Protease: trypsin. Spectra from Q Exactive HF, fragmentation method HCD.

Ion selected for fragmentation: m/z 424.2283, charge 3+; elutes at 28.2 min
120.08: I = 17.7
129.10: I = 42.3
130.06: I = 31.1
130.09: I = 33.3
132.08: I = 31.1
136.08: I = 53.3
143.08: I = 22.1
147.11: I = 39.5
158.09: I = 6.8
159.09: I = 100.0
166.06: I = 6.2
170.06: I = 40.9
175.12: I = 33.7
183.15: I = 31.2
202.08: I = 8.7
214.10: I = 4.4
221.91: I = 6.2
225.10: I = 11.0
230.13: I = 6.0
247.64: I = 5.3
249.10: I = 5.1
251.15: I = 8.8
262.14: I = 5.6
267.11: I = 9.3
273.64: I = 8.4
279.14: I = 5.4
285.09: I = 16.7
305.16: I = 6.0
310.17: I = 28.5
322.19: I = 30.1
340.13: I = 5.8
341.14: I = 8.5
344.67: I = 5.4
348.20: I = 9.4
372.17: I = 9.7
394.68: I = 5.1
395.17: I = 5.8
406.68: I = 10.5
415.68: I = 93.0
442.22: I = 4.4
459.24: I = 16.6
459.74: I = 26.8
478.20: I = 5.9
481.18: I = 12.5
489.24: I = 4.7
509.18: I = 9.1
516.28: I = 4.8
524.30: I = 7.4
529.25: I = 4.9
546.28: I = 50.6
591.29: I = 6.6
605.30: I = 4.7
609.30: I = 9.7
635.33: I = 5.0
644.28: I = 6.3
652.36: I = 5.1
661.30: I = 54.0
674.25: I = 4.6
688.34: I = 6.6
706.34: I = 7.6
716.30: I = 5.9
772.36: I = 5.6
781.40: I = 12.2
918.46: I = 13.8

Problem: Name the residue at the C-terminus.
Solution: It is lysine (K).

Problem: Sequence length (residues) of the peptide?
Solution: 11 residues in total.

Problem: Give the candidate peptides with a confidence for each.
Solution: AAPIHEQTLYK [0.99]

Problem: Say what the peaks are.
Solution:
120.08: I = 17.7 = n/a
129.10: I = 42.3 = y1-H2O
130.06: I = 31.1 = n/a
130.09: I = 33.3 = y1-NH3
132.08: I = 31.1 = n/a
136.08: I = 53.3 = imm. Y
143.08: I = 22.1 = b2
147.11: I = 39.5 = y1
158.09: I = 6.8 = n/a
159.09: I = 100.0 = n/a
166.06: I = 6.2 = n/a
170.06: I = 40.9 = n/a
175.12: I = 33.7 = n/a
183.15: I = 31.2 = n/a
202.08: I = 8.7 = n/a
214.10: I = 4.4 = n/a
221.91: I = 6.2 = n/a
225.10: I = 11.0 = n/a
230.13: I = 6.0 = n/a
247.64: I = 5.3 = n/a
249.10: I = 5.1 = n/a
251.15: I = 8.8 = n/a
262.14: I = 5.6 = n/a
267.11: I = 9.3 = n/a
273.64: I = 8.4 = n/a
279.14: I = 5.4 = n/a
285.09: I = 16.7 = n/a
305.16: I = 6.0 = n/a
310.17: I = 28.5 = y2
322.19: I = 30.1 = n/a
340.13: I = 5.8 = n/a
341.14: I = 8.5 = n/a
344.67: I = 5.4 = n/a
348.20: I = 9.4 = internal PIH
372.17: I = 9.7 = n/a
394.68: I = 5.1 = n/a
395.17: I = 5.8 = internal HEQ
406.68: I = 10.5 = n/a
415.68: I = 93.0 = n/a
442.22: I = 4.4 = n/a
459.24: I = 16.6 = n/a
459.74: I = 26.8 = y7²⁺
478.20: I = 5.9 = n/a
481.18: I = 12.5 = n/a
489.24: I = 4.7 = n/a
509.18: I = 9.1 = n/a
516.28: I = 4.8 = y8²⁺
524.30: I = 7.4 = y4
529.25: I = 4.9 = n/a
546.28: I = 50.6 = n/a
591.29: I = 6.6 = n/a
605.30: I = 4.7 = internal PIHEQ
609.30: I = 9.7 = n/a
635.33: I = 5.0 = y5-NH3
644.28: I = 6.3 = n/a
652.36: I = 5.1 = y5
661.30: I = 54.0 = n/a
674.25: I = 4.6 = n/a
688.34: I = 6.6 = n/a
706.34: I = 7.6 = internal PIHEQT
716.30: I = 5.9 = n/a
772.36: I = 5.6 = n/a
781.40: I = 12.2 = y6
918.46: I = 13.8 = y7